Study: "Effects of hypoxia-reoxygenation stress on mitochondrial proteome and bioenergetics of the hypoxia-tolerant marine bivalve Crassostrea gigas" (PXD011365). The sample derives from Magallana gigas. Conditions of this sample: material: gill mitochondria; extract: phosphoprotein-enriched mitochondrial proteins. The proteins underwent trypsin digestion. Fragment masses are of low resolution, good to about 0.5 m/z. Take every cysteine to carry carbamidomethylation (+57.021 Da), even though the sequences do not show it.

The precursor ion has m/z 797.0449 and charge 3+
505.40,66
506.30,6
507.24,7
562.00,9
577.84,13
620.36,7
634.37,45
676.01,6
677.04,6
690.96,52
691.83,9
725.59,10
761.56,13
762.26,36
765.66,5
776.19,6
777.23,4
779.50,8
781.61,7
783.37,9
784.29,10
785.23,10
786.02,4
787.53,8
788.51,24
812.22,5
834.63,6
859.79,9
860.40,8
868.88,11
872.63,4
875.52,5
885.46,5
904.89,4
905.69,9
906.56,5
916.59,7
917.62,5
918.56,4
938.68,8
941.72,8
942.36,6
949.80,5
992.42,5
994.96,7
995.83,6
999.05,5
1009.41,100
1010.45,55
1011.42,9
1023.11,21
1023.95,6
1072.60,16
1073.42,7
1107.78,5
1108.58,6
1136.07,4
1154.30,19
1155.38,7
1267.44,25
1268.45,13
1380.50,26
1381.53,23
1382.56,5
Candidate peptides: {"VFIM(+15.99)DNCEELIPEYLNFAR": "90%"}
Modifications: oxidation on M4
Molecular formula: C107H161N25O33S2
Error: -0.1 ppm
Matched intensity: 58%
Backbone bonds with an ion: 7 of 18
Interpreted peaks: 620.36 y5, 783.37 y6, 1009.41 y8, 505.40 y8++, 562.00 y9++, 1154.30 b9, 577.84 b9++, 1267.44 b10, 634.37 b10++, 1380.50 b11, 690.96 b11++, 885.46 b14++, 999.05 b16++, 1072.60 b17++, 992.42 y8-NH3, 1010.45 y8 13C, 1155.38 b9 13C, 1268.45 b10 13C, 1381.53 b11 13C